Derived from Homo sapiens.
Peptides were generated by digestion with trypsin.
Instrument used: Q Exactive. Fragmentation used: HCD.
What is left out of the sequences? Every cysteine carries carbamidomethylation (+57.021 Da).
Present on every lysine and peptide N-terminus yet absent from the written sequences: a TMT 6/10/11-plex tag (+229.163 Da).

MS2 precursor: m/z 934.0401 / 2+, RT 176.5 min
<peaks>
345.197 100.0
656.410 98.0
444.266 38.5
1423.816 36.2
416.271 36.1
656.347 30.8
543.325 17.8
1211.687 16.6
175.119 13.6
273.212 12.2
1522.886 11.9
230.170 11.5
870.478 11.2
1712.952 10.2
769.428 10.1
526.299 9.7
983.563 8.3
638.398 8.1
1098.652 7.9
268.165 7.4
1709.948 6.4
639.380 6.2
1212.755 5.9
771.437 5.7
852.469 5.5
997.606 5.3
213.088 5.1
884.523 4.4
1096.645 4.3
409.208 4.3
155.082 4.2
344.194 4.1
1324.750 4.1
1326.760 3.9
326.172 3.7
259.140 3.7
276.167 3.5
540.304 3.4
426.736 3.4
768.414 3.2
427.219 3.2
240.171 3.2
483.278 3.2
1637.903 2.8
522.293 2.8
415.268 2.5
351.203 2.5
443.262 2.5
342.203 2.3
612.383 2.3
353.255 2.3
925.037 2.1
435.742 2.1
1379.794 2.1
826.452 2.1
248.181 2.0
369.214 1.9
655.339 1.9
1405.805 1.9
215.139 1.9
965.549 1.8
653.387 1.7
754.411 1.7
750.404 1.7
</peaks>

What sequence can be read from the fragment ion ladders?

The precursor's neutral mass is 1866.066 Da, given m/z 934.0401 and charge 2+.

Reading from the C-terminal end, the y series starts at water plus a proton (19.018):
y1 175.119: +156.101 = R
y2 276.167: +101.048 = T
y ion 543.325: +267.158 = an open gap
y ion 656.410: +113.085 = L/I
y ion 771.437: +115.027 = D
y ion 884.523: +113.086 = L/I
y ion 997.606: +113.083 = L/I
y ion 1098.652: +101.046 = T
y ion 1326.760: +228.108 = possibly D + L/I, or E + V, or M + P
y ion 1423.816: +97.056 = P
y ion 1522.886: +99.070 = V
What remains between the final y ion and the whole peptide (MH+)? 344.19 = D with the terminal +229.16

For the b series, read from the N-terminus and start from a proton (1.007):
b1 345.197: +344.190 = D with the terminal +229.16
b2 444.266: +99.069 = V
b4 656.347: +212.081 = possibly D + P
b5 769.428: +113.081 = L/I
b6 870.478: +101.050 = T
b7 983.563: +113.085 = L/I
b8 1096.645: +113.082 = L/I
b10 1324.750: +228.105 = possibly D + L/I, or E + V, or M + P, or N + N

The complement of y 1326.760 lies 115.03 from b 656.347: D

What the steps support is DVPDLTLLDL<gap 267.158>TR; they leave the rest open. Read L as L or I.

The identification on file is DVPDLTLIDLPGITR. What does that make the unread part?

- PGI: calculated 267.158, observed 267.158
Calculated mass 1866.067 Da; observed 1866.066 Da.

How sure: confident
Peak annotations: 175.119 -> y1 | 276.167 -> y2 | 543.325 -> y5 | 656.410 -> y6 | 771.437 -> y7 | 884.523 -> y8 | 997.606 -> y9 | 1098.652 -> y10 | 1326.760 -> y12 | 1423.816 -> y13 | 1522.886 -> y14 | 345.197 -> b1 | 444.266 -> b2 | 656.347 -> b4 | 769.428 -> b5 | 870.478 -> b6 | 983.563 -> b7 | 1096.645 -> b8 | 1324.750 -> b10 | 259.140 -> y2-NH3 | 526.299 -> y5-NH3 | 638.398 -> y6-H2O | 639.380 -> y6-NH3 | 754.411 -> y7-NH3 | 1405.805 -> y13-H2O | 852.469 -> b6-H2O | 965.549 -> b7-H2O | 416.271 -> a2 | 925.037 -> precursor-H2O 2+ | 155.082 -> PG internal | 213.088 -> PD internal | 215.139 -> LT internal | 268.165 -> LPG internal | 326.172 -> PDL internal | 342.203 -> LID internal | 369.214 -> PGIT internal | 427.219 -> PDLT internal | 540.304 -> PDLTL internal | 653.387 -> PDLTLI internal | 230.170 -> intact tag